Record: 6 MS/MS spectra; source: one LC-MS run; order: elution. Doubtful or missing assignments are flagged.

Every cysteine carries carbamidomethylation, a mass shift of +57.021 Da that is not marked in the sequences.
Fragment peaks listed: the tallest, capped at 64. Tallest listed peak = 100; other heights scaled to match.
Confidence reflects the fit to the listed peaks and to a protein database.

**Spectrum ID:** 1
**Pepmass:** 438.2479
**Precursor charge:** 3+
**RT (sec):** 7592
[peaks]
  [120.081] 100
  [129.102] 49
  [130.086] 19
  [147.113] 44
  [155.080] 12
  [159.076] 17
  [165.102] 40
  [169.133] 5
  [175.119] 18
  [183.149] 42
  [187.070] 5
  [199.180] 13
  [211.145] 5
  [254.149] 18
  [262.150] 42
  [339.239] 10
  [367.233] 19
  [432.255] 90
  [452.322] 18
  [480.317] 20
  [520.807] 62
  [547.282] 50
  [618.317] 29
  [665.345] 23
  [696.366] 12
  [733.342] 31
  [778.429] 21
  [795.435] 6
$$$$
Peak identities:
175.12 y(1)
199.18 a(2)
254.15 int(GPV)
262.15 y(2)
367.23 int(LGPV)
432.26 y(4)
452.32 a(5)
480.32 b(5)
547.28 y(5)
618.32 y(6)
733.34 y(7)
Peptide candidates:
- ILGPVVDADGISR via the M+1 peak	confident, 99%
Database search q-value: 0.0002; From protein: Toluene tolerance protein (ttg2D, Q88P91); Neutral mass: 1311.722 Da (M+1 peak)

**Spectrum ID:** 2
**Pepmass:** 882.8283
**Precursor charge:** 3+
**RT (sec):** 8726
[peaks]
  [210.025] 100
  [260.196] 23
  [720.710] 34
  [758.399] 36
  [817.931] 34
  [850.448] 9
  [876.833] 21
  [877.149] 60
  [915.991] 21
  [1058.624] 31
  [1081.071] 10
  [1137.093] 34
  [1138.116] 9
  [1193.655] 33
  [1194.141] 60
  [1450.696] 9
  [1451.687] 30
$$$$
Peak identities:
260.20 y(2)
817.93 b(14)^2
915.99 b(16)^2
1137.09 b(20)^2
1193.66 b(21)^2
Peptide candidates:
- RGKDESRPQQPIELPVTNNLILK via the M+1 peak	possible, 60%
Neutral mass: 2645.463 Da (M+1 peak)

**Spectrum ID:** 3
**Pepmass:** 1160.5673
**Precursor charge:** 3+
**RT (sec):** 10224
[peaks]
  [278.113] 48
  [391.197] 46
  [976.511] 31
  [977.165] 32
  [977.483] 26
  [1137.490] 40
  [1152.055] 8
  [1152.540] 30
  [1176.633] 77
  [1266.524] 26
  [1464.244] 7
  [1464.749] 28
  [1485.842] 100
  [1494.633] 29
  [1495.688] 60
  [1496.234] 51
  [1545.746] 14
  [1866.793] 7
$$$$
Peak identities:
278.11 b(2)
391.20 b(3)
1137.49 y(10)
1152.54 y(21)^2
1176.63 b(10)
1266.52 y(11)
1485.84 b(13)
1494.63 y(13)
1866.79 y(17)
Peptide candidates:
- YNLVTSQTRIPLVQN(deam)GTVDLECGSTTNNVER	likely, 80%
Neutral mass: 3478.680 Da

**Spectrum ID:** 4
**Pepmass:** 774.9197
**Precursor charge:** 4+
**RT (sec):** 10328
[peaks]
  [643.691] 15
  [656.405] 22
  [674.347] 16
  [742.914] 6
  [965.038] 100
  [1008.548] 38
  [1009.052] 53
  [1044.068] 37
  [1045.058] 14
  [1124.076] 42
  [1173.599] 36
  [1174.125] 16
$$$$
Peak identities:
643.69 y(18)^3
742.91 y(14)^2
965.04 y(18)^2
1008.55 y(19)^2
1009.05 y(19)^2 isotope
1044.07 y(20)^2
1124.08 y(21)^2
Peptide candidates:
- LGITYSIVCASPAYIAQHGVAHKPADLLK via the M+3 peak	possible, 60%
Neutral mass: 3095.650 Da (M+3 peak)

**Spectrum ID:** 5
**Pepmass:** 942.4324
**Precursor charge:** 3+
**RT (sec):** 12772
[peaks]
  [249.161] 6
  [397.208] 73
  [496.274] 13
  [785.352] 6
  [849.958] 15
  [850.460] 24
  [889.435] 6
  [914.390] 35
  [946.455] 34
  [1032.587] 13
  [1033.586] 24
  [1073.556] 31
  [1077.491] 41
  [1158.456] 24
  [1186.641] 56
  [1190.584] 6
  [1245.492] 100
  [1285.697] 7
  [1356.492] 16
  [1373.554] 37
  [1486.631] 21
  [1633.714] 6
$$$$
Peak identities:
249.16 a(2)
397.21 y(3)
496.27 y(4)
785.35 y(6)
914.39 y(7)
946.46 b(9)
1077.49 b(10)
1158.46 y(9)
1190.58 b(11)
1245.49 y(10)
1373.55 y(11)
1486.63 y(12)
1633.71 y(13)
Peptide candidates:
- IYANEGVAQMLFLQSDEECEVSYK via the M+2 peak	probable, 90%
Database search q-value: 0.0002; From protein: dCTP deaminase (dcd, Q88NV4); Neutral mass: 2824.275 Da (M+2 peak)

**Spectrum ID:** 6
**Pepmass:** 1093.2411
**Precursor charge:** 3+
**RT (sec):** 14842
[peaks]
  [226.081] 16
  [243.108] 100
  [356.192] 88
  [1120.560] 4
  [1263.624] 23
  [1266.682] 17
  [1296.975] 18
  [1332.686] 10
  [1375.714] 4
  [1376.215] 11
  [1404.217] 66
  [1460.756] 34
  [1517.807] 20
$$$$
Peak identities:
226.08 b(2)-NH3
243.11 b(2)
356.19 b(3)
1266.68 y(24)^2
1375.71 y(26)^2
1376.22 y(26)^2 isotope
1404.22 y(27)^2
1460.76 y(28)^2
Peptide candidates:
- NQLLGSMTDEVAGLVLGNNYKQTQALSLAAR via the M+2 peak	unlikely, 30%
- NQLLGSMTDEVGALVLGNNYKQTQALSLAAR via the M+2 peak	unlikely, 30%
Different peptides fit this precursor.
Neutral mass: 3276.701 Da (M+2 peak)

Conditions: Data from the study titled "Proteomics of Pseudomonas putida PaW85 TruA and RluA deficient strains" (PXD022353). The sample was obtained from Pseudomonas putida KT2440. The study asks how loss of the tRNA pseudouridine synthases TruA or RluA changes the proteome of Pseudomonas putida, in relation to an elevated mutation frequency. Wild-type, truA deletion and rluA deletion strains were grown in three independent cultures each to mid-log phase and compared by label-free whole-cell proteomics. The sample: strain: PaW85 (KT2440 isogenic); material: whole cells; genotype: rluA deletion; medium: M9 glucose + casamino acids; time: mid-log phase. Enzymatic digestion was performed using trypsin. The mass spectrometer used for acquisition was LTQ Orbitrap XL.